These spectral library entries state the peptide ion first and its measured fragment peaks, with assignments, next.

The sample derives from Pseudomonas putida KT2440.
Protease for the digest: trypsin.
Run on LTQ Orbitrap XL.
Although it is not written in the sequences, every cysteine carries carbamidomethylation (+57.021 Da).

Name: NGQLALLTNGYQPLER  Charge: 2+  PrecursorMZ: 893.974
1077.53, 100 y(9)
1190.61, 78 y(10)
300.13, 71 b(3)
514.30, 70 y(4)
1374.74, 57 y(12)
1303.69, 55 y(11)
976.48, 35 y(8)
175.12, 22 y(1)
467.22, 21 b(5)-17
484.25, 18 b(5)
1487.84, 18 y(13)
884.90, 17
862.44, 17 y(7)
580.31, 17 b(6)-17
283.10, 12 b(3)-17
413.21, 10 b(4)
642.35, 4 y(5)
Confidence in the match: 99%

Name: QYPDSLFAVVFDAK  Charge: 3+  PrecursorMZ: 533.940
120.08, 100 F immonium
579.31, 24 y(5)
129.10, 23 y(1)-18
678.38, 19 y(6)
239.10, 19
749.42, 19 y(7)
136.08, 16 Y immonium
218.15, 13 y(2)
480.24, 12 y(4)
147.11, 8 y(1)
143.12, 7 internal AV-28
686.31, 6 b(6)-18
333.18, 6 y(3)
175.12, 6
225.04, 5
201.12, 5 y(2)-17
704.33, 5 b(6)
306.16, 3
299.06, 3
274.12, 3 b(2)-18
658.39, 3
219.11, 3 internal FA
223.59, 3
171.11, 3 internal AV
171.15, 2
362.17, 1 internal VFD
Confidence in the match: 99%